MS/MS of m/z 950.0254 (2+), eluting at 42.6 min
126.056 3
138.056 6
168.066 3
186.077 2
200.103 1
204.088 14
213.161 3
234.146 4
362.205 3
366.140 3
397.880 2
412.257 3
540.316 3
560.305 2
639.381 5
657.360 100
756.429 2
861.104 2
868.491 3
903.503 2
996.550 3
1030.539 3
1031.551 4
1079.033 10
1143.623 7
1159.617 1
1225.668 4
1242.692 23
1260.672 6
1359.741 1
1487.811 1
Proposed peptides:
- LVAQQVTQQFVPPTQSK | 0.99
Modifications: none | Formula: C85H139N23O26 | Protein's organism: Homo sapiens | Neutral mass: 1898.036 Da
Peak assignments: [(200.103, "internal AQ"), (213.161, "b2"), (234.146, "y2"), (362.205, "y3"), (412.257, "b4"), (540.316, "b5"), (560.305, "y5"), (639.381, "b6"), (657.360, "y6"), (756.429, "y7"), (868.491, "b8"), (903.503, "y8"), (996.550, "b9"), (1031.551, "y9"), (1143.623, "b10"), (1159.617, "y10"), (1225.668, "b11-NH3"), (1242.692, "b11"), (1260.672, "y11"), (1359.741, "y12"), (1487.811, "y13")]

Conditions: The sample was prepared from Homo sapiens. Frag. method: HCD.